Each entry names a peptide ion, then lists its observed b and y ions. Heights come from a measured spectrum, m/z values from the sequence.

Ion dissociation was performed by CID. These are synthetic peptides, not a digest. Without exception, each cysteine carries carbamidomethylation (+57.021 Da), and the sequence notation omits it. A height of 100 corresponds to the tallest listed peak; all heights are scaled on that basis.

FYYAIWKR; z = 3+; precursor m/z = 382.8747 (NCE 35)
m=418.742 h=100 (y(6)++); m=500.274 h=35 (y(7)++); m=311.139 h=8 (b(2)); m=489.293 h=3 (y(3)); m=337.211 h=2 (y(5)++); m=602.377 h=2 (y(4)); m=301.692 h=1 (y(4)++)

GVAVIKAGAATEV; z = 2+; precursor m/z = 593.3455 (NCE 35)
m=859.488 h=100 (y(9)); m=534.806 h=91 (b(12)++); m=746.404 h=62 (y(8)); m=939.562 h=51 (b(11)); m=440.287 h=43 (b(5)); m=327.203 h=38 (b(4)); m=838.515 h=27 (b(10)); m=767.477 h=25 (b(9))
m=228.134 h=22 (b(3)); m=696.440 h=22 (b(8)); m=515.301 h=21 (y(11)++); m=618.309 h=21 (y(7)); m=490.251 h=19 (y(5)); m=958.557 h=16 (y(10)); m=479.782 h=13 (y(10)++); m=547.272 h=13 (y(6))
m=568.382 h=13 (b(6)); m=348.177 h=12 (y(3)); m=1029.594 h=12 (y(11)); m=419.214 h=11 (y(4)); m=639.419 h=10 (b(7)); m=247.129 h=9 (y(2)); m=470.285 h=6 (b(11)++); m=1068.605 h=6 (b(12))
m=430.248 h=5 (y(9)++); m=373.706 h=3 (y(8)++); m=564.835 h=3 (y(12)++); m=348.724 h=2 (b(8)++)

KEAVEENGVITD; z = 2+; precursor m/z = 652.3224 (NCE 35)
m=1069.552 h=100 (b(10)); m=585.804 h=62 (b(11)++); m=956.468 h=57 (b(9)); m=235.092 h=33 (y(2)); m=428.250 h=16 (b(4)); m=348.177 h=14 (y(3)); m=535.280 h=13 (b(10)++); m=876.395 h=13 (y(8))
m=557.293 h=9 (b(5)); m=686.336 h=7 (b(6)); m=747.352 h=7 (y(7)); m=618.309 h=6 (y(6)); m=800.378 h=5 (b(7)); m=429.204 h=4 (b(8)++); m=857.400 h=4 (b(8)); m=478.738 h=3 (b(9)++)
m=504.266 h=3 (y(5)); m=975.463 h=3 (y(9)); m=258.145 h=2 (b(2)); m=329.182 h=2 (b(3)); m=1046.500 h=2 (y(10)); m=1175.543 h=2 (y(11))

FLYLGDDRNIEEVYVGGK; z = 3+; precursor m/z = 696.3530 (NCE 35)
m=913.952 h=100 (y(16)++); m=775.876 h=42 (y(14)++); m=832.418 h=24 (y(15)++); m=424.223 h=8 (b(3)); m=668.830 h=7 (b(11)++); m=261.160 h=6 (b(2)); m=880.441 h=6 (y(8)); m=537.307 h=4 (b(4))
m=747.365 h=4 (y(13)++); m=751.398 h=4 (y(7)); m=970.973 h=4 (b(17)++); m=523.287 h=3 (y(5)); m=604.309 h=3 (b(10)++); m=622.356 h=3 (y(6)); m=733.352 h=3 (b(12)++); m=547.767 h=2 (b(9)++)
m=632.338 h=2 (y(11)++); m=689.852 h=2 (y(12)++); m=594.329 h=1 (b(5)); m=782.886 h=1 (b(13)++); m=864.417 h=1 (b(14)++)

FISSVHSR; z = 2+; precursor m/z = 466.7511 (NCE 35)
m=672.342 h=100 (y(6)); m=336.675 h=35 (y(6)++); m=261.160 h=23 (b(2)); m=435.224 h=20 (b(4)); m=399.210 h=17 (y(3)); m=585.310 h=16 (y(5)); m=498.278 h=15 (y(4)); m=262.151 h=10 (y(2))
m=393.217 h=9 (y(7)++); m=348.192 h=8 (b(3)); m=293.159 h=6 (y(5)++); m=671.351 h=6 (b(6)); m=175.119 h=4 (y(1)); m=379.695 h=4 (b(7)++); m=534.292 h=4 (b(5)); m=758.383 h=3 (b(7))
m=785.426 h=2 (y(7))

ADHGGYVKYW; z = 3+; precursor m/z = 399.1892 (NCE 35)
m=496.255 h=100 (y(3)); m=595.324 h=40 (y(4)); m=298.166 h=29 (y(4)++); m=601.237 h=29 (b(6)); m=301.122 h=12 (b(6)++); m=368.160 h=12 (y(2)); m=562.762 h=12 (y(9)++); m=505.248 h=11 (y(8)++)
m=205.097 h=10 (y(1)); m=350.656 h=8 (b(7)++); m=379.697 h=6 (y(5)++); m=381.152 h=6 (b(4)); m=438.173 h=5 (b(5)); m=700.305 h=4 (b(7)); m=324.130 h=2 (b(3)); m=414.704 h=2 (b(8)++)
m=187.071 h=1 (b(2)); m=758.387 h=1 (y(5)); m=828.400 h=1 (b(8))

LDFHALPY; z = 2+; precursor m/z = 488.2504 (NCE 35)
m=697.367 h=100 (b(6)); m=279.134 h=93 (y(2)); m=397.713 h=21 (b(7)++); m=431.708 h=4 (y(7)++); m=584.283 h=4 (b(5)); m=747.382 h=3 (y(6)); m=182.081 h=2 (y(1)); m=392.218 h=2 (y(3))
m=794.420 h=2 (b(7)); m=229.118 h=1 (b(2)); m=513.246 h=1 (b(4))

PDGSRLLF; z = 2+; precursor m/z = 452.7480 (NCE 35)
m=370.208 h=100 (b(7)++); m=692.409 h=64 (y(6)); m=807.436 h=38 (y(7)); m=166.086 h=32 (y(1)); m=739.410 h=32 (b(7)); m=213.087 h=22 (b(2)); m=357.140 h=12 (b(4)); m=626.326 h=12 (b(6))
m=313.666 h=10 (b(6)++); m=279.170 h=6 (y(2)); m=513.242 h=5 (b(5)); m=548.355 h=5 (y(4)); m=635.388 h=5 (y(5)); m=270.108 h=4 (b(3)); m=392.254 h=2 (y(3))